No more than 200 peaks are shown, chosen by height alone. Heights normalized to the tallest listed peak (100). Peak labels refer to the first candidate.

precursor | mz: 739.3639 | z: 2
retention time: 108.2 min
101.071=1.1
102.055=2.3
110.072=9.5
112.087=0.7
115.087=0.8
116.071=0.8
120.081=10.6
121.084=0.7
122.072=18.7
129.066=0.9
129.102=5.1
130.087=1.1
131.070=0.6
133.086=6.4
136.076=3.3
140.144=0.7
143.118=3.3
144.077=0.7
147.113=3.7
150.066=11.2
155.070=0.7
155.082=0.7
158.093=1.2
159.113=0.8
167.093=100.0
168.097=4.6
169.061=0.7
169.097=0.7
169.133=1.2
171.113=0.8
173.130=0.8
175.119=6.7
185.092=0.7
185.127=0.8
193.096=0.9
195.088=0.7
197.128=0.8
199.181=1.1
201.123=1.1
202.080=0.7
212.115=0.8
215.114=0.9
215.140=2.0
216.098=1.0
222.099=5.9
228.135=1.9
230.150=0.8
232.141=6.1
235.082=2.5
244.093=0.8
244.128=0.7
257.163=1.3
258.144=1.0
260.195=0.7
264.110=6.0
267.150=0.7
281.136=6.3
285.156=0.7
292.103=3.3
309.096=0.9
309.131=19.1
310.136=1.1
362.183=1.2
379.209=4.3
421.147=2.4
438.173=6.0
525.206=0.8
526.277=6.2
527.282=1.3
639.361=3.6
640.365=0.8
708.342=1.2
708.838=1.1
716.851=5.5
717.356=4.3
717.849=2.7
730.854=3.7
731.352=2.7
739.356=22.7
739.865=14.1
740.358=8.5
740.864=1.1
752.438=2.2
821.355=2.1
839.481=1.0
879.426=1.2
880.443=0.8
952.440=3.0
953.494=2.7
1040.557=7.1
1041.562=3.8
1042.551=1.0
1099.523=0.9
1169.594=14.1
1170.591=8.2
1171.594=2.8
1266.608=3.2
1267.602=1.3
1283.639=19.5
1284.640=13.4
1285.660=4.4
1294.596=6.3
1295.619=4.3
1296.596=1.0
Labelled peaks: 102.055 imm E | 110.072 imm H | 112.087 imm R-NH3 | 120.081 imm F | 121.084 imm F isotope | 158.093 y1-NH3 | 167.093 a1 | 168.097 a1 isotope | 173.130 SI-CO internal | 175.119 y1 | 195.088 b1 | 201.123 SI internal | 202.080 SN internal | 215.114 y2-NH3 | 216.098 NE-CO internal | 232.141 y2 | 244.093 NE internal | 281.136 a2 | 292.103 b2-NH3 | 309.131 b2 | 310.136 b2 isotope | 362.183 y3-NH3 | 379.209 y3 | 421.147 b3-NH3 | 438.173 b3 | 525.206 b4 | 526.277 y4 | 527.282 y4 isotope | 639.361 y5 | 640.365 y5 isotope | 730.854 prec-NH3++ | 731.352 prec-NH3++ isotope | 821.355 b7-H2O | 839.481 y7 | 952.440 b8 | 1040.557 y9 | 1041.562 y9 isotope | 1099.523 b9 | 1169.594 y10 | 1170.591 y10 isotope | 1171.594 y10 2nd isotope | 1266.608 y11-NH3 | 1267.602 y11-NH3 isotope | 1283.639 y11 | 1284.640 y11 isotope
Best hit: (+57.02)-HNESNSILFFGR
Est. probability: 50%
Alternative assignments: H(+57.02)NESNSILFFGR [35%]
Positional isomers that this scan does not fully resolve.
Taxon: Homo sapiens

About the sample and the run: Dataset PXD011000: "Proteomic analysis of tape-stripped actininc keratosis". The biological material was derived from Homo sapiens. Tape-stripped stratum corneum; RapiGest extraction with sonication and heating, TCEP reduction, iodoacetamide alkylation, trypsin digestion, Oasis HLB desalting; label-free LC-MS/MS on Q Exactive. The sample: material: skin stratum corneum (tape strip); clinical group: actinic keratosis lesion. Proteolysis: trypsin. Instrument = Q Exactive; fragmentation = HCD.